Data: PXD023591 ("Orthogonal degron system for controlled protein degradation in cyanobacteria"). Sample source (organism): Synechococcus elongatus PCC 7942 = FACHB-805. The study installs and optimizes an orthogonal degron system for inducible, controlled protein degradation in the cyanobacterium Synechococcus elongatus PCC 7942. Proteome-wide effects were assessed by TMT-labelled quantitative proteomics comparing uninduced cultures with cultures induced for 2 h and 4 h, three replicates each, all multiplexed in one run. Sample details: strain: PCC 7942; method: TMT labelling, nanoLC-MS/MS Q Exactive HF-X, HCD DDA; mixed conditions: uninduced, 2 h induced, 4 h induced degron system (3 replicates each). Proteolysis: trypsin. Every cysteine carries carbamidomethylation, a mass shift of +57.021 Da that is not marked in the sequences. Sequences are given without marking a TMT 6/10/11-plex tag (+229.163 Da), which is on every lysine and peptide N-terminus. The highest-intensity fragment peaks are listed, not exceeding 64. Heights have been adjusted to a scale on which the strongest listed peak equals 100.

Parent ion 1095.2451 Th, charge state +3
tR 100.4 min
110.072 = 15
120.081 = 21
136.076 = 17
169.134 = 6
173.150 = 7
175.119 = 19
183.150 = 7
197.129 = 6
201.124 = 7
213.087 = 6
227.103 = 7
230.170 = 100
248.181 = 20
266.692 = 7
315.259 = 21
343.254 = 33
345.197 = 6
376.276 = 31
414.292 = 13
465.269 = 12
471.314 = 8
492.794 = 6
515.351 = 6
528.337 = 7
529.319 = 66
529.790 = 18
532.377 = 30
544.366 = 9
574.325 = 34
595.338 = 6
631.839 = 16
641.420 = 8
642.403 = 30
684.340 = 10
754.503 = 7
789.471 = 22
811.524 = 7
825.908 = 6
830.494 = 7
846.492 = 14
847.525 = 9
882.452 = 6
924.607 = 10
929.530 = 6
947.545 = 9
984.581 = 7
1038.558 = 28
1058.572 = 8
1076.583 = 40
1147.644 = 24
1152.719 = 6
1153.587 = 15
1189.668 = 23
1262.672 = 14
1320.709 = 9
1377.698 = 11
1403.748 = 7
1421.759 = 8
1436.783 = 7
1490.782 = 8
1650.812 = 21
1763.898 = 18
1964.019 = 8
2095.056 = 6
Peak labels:
376.276,y1 +K
532.377,y2 +R
266.692,y2 2+
847.525,y5 +SLD
984.581,y6 +H
492.794,y6 2+
1147.644,y7 +Y
574.325,y7 2+
1262.672,y8 +D
631.839,y8 2+
1377.698,y9 +D
1490.782,y10 +L
1650.812,y11 +C
825.908,y11 2+
1763.898,y12 +I
882.452,y12 2+
1964.019,y14 +TV
2095.056,y15 +M
343.254,b1 +L
414.292,b2 +A
529.319,b3 +D
642.403,b4 +L
789.471,b5 +F
846.492,b6 +G
947.545,b7 +T
1076.583,b8 +E
1189.668,b9 +L
1320.709,b10 +M
1421.759,b11 +T
515.351,y2-NH3
830.494,y5-NH3
929.530,b7-H2O
1058.572,b8-H2O
1403.748,b11-H2O
315.259,a1
201.124,internal TV
110.072,imm. H
120.081,imm. F
136.076,imm. Y
230.170,intact tag
Proposed sequence: LADLFGTELMTVICLDDYHSLDRK [very strong]
Modified residues: only the fixed ones
Molecular formula: C140[13C]8H237N33[15N]2O44S2
Calculated monoisotopic mass: 3282.7034 Da
Precursor error: +3.1 ppm
Intensity explained: 76%
Backbone bonds with an ion: 21 of 23
Precursor neutral mass: 3282.713 Da
Order not fixed by the main ion series: S20-D22